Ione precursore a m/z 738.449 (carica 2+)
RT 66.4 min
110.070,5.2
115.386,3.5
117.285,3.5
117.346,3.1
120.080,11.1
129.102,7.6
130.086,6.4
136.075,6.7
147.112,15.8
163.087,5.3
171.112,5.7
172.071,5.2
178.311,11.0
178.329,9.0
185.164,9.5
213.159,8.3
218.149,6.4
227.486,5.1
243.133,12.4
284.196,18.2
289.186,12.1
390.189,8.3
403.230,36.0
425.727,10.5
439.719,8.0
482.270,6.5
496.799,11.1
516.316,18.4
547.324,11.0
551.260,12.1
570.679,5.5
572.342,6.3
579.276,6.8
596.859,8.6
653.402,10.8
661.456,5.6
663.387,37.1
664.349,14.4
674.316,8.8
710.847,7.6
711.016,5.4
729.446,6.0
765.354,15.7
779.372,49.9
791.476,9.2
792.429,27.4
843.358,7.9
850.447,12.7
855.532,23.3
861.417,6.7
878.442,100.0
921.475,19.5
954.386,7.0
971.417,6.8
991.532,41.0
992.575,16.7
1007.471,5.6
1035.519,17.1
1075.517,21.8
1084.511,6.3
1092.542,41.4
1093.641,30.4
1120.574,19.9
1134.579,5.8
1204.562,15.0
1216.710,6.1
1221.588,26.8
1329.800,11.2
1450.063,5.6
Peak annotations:
mz,ion
147.11,y1
572.34,y6
855.53,y9
992.58,y10
496.80,y10(2+)
1093.64,y11
547.32,y11(2+)
596.86,y12(2+)
653.40,y13(2+)
171.11,b2
284.20,b3
791.48,b8
1216.71,b13
1329.80,b14
129.10,y1-H2O
130.09,y1-NH3
729.45,prec-H2O(2+)
110.07,imm. H
Assignment: VALVTHGILSGPALK (prob. 0.99)
Modifications: none
Stretches of unproven order: V1-A2, G7-I8, S10-A13

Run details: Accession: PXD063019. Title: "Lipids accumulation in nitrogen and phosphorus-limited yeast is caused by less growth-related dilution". Species in the dataset: Yarrowia lipolytica and Rhodotorula toruloides. The enzyme used for digestion was trypsin. The experiment used HCD for fragmentation.